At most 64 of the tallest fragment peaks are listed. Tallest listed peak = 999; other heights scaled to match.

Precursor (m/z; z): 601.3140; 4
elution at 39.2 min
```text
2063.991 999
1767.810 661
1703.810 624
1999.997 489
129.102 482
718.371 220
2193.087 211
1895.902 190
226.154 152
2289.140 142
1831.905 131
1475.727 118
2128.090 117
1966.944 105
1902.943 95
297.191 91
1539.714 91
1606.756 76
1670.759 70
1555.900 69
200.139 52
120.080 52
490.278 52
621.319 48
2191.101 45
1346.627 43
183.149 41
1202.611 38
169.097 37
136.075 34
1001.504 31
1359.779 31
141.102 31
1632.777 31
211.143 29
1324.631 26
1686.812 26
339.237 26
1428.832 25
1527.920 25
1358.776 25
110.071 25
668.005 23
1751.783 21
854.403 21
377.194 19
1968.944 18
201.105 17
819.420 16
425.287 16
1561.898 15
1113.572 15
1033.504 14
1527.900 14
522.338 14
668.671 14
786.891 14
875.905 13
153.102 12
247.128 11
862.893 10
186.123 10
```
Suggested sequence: LPKPAKPMSQMRM[Oxidation]ATPMLMRA - tentative, 60% / LPKPAKPMSQM[Oxidation]RMATPMLMRA - doubtful, 35%
The doubt is over which residue is modified.
Measured neutral mass: 2401.227 Da
Explained peaks for the first candidate: 141.102 is internal PA-CO; 169.097 is internal PA; 183.149 is a2; 200.139 is internal AK; 211.143 is b2; 226.154 is internal PK; 297.191 is internal KPA; 339.237 is b3; 377.194 is y3; 425.287 is internal KPAK; 490.278 is y4; 522.338 is internal PKPAK; 621.319 is y5; 718.371 is y6; 819.420 is y7; 1324.631 is y11; 1475.727 is y13-CH4SO; 1539.714 is y13; 1606.756 is y14-CH4SO; 1670.759 is y14; 1703.810 is y15-CH4SO; 1767.810 is y15; 1831.905 is y16-CH4SO; 1895.902 is y16; 1902.943 is y17-CH4SO; 1966.944 is y17; 1999.997 is y18-CH4SO; 2063.991 is y18; 2128.090 is y19-CH4SO; 2289.140 is y20

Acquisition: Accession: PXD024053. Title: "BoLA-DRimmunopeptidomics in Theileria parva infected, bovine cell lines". The biological material was derived from Bos taurus. These are peptides measured without any protease digest.